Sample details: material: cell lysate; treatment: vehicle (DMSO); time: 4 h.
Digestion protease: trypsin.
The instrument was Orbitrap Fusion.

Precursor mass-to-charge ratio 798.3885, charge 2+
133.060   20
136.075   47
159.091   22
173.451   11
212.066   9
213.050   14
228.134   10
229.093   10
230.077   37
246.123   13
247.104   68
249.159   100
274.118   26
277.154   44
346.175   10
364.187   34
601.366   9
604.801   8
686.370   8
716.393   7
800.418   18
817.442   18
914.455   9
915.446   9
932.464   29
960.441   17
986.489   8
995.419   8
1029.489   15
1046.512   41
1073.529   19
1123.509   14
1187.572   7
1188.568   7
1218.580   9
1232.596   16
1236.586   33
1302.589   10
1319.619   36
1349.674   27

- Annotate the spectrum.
  y1: 133.060
y2: 247.104
y5: 601.366
y6: 716.393
y7: 817.442
y8: 932.464
y9: 1046.512
y10: 1232.596
y11: 1319.619
b2: 277.154
b3: 364.187
b8: 995.419
b9: 1123.509
b10: 1236.586
b11: 1349.674
y2-H2O: 229.093
y2-NH3: 230.077
y7-NH3: 800.418
y8-H2O: 914.455
y8-NH3: 915.446
y9-NH3: 1029.489
y11-NH3: 1302.589
b3-H2O: 346.175
b10-H2O: 1218.580
a2: 249.159
internal IN: 228.134
internal SW-CO: 246.123
internal SW: 274.118
imm(Y): 136.075
imm(W): 159.091

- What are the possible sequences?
  LYSWNDTDKLINN (prob. 99%)